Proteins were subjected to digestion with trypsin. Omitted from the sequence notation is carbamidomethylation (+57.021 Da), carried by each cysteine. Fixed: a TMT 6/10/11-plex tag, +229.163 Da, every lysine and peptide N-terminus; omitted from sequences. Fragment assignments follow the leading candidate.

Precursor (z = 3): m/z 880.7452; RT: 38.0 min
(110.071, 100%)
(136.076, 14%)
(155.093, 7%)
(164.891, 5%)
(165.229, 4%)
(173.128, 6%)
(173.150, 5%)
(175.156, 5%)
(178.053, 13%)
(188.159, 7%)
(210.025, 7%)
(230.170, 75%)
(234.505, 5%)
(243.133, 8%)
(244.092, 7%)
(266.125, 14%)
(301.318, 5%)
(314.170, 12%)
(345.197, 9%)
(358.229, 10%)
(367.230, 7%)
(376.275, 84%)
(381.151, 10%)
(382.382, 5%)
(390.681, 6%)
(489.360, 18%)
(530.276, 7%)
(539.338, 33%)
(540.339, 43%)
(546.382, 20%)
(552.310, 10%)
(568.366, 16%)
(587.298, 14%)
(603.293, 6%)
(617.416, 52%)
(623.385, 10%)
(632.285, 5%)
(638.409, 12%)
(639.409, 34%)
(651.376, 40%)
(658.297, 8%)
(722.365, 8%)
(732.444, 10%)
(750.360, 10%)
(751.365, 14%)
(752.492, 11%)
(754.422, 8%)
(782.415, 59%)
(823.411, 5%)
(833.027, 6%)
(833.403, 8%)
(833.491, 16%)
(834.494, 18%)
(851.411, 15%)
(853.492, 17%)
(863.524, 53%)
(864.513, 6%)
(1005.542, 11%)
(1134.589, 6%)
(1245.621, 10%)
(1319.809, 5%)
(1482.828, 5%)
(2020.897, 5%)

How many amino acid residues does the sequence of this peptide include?
Residue count: 20.

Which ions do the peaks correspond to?
- 376.28: y_1 +K
- 489.36: y_2 +L
- 546.38: y_3 +G
- 617.42: y_4 +A
- 732.44: y_5 +D
- 833.49: y_6 +T
- 1005.54: y_8 +GD
- 1134.59: y_9 +E
- 345.20: b_1 +D
- 530.28: b_3 +QG
- 587.30: b_4 +G
- 750.36: b_5 +Y
- 851.41: b_6 +T
- 632.29: b_9^2 +M[Oxidation]HQ
- 1245.62: y_10-NH3
- 833.40: b_6-H2O
- 722.37: a_5
- 823.41: a_6
- 244.09: int(DAG)
- 381.15: int(HQD)
- 110.07: imm(H)
- 136.08: imm(Y)
- 230.17: whole tag

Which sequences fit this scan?
- DQGGYTM[Oxidation]HQDQEGDTDAGLK (99%)

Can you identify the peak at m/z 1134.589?
Ion: y_9. m/z: 1134.589. Corresponds to the last 9 residues (EGDTDAGLK), charge 1+.

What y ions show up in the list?
y1, y2, y3, y4, y5, y6, y8 and y9.

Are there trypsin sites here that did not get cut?
Count: 0.

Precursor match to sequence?
-1.4 ppm, based on a calculated m/z of 880.7464.